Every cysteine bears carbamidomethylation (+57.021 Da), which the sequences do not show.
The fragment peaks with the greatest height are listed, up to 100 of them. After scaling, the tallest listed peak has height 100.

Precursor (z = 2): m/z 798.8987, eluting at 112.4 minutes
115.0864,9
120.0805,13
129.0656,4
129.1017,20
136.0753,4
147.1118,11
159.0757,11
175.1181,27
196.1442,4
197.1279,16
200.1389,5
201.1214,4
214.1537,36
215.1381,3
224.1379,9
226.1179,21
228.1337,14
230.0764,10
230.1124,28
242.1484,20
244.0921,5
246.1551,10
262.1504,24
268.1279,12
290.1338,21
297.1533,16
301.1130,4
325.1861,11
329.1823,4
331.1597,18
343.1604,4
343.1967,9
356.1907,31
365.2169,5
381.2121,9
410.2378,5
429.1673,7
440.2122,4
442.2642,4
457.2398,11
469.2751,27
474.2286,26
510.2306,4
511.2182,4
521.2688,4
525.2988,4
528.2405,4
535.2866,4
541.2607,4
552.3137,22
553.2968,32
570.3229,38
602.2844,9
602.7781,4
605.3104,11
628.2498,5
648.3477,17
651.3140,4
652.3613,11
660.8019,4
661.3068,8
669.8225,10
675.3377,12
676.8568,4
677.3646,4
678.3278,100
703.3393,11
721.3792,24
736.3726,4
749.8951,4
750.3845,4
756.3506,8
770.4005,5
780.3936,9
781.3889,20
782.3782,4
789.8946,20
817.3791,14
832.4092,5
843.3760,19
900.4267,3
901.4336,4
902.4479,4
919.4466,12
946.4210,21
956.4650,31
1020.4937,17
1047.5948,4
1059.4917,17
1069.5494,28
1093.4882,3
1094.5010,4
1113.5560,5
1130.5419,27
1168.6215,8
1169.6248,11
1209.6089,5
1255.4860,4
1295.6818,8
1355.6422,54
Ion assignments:
- 175.1181: y1
- 262.1504: y2
- 474.2286: y4
- 602.2844: y5
- 703.3393: y6
- 817.3791: y7
- 946.4210: y8
- 1059.4917: y9
- 1130.5419: y10
- 1355.6422: y12
- 678.3278: y12²⁺
- 242.1484: b2
- 669.8225: y12-NH3²⁺
- 224.1379: b2-H2O
- 521.2688: b5-NH3
- 214.1537: a2
- 789.8946: precursor-H2O²⁺
- 297.1533: PQA internal
- 410.2378: IPQA internal
Ranking:
- QIPQALENTQPDSR (firm, 99%)
Mods: none | Monoisotopic mass: 1595.7903 Da | Mass error: -4.7 ppm | Bond coverage: 10 of 13

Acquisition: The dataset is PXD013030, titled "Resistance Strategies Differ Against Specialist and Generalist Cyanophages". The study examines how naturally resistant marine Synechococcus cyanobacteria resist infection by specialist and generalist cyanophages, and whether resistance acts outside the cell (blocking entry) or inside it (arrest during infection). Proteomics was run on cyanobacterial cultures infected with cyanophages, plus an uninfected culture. Conditions of this sample: organism: Synechococcus; treatment: cyanophage infection. The proteins underwent trypsin digestion. Acquired on Q Exactive with HCD.